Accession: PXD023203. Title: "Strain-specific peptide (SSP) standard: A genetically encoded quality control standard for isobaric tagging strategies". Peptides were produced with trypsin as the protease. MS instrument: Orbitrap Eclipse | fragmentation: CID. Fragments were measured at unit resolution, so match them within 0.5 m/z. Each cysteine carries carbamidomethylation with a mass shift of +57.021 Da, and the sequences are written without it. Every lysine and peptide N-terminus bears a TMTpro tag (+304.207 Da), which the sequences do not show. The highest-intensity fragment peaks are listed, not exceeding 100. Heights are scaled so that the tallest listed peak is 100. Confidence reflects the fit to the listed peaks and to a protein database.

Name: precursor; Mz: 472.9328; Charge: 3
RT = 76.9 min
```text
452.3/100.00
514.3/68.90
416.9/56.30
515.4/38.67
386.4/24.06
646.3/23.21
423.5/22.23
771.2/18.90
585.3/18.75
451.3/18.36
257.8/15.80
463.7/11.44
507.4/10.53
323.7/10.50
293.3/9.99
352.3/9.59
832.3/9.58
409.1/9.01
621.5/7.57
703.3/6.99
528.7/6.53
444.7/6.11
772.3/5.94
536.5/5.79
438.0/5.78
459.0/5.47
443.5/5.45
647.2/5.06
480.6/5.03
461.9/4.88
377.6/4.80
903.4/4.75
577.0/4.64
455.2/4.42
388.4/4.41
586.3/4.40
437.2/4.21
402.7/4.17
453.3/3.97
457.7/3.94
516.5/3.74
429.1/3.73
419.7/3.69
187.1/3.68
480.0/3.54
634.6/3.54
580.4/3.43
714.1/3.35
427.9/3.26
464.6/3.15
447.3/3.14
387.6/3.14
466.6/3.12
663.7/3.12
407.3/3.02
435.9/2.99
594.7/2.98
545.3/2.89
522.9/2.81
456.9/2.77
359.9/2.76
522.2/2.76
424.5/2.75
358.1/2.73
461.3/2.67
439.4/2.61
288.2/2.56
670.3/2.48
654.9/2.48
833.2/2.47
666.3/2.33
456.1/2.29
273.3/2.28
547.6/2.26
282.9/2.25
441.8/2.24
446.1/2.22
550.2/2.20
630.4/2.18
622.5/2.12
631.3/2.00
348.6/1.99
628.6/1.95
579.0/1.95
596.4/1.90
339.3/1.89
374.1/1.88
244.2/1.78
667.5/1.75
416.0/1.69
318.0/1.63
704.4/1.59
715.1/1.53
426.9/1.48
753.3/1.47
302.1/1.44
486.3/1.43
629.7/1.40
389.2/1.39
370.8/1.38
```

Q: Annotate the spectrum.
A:
452.3: b6^2
514.3: y4
416.9: b5^2
386.4: y7^2
646.3: b3
771.2: y7
585.3: y5
257.8: y4^2
323.7: b3^2
293.3: y5^2
352.3: b4^2
832.3: b5
703.3: b4
772.3: y7+i
647.2: b3+i
903.4: b6
586.3: y5+i
288.2: y2
833.2: b5+i
704.4: b4+i

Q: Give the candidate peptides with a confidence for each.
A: PLMGEAPELR (prob. 0.99)

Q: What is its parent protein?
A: Sarcosine dehydrogenase, mitochondrial (Sardh, Q99LB7), residues 393 to 402.

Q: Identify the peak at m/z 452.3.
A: The annotation at m/z 452.3 is b6^2, which stands for the first 6 residues (PLMGEA), charge 2+.

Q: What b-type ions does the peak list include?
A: b3, b4, b5 and b6.

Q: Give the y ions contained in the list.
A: y2, y4, y5 and y7.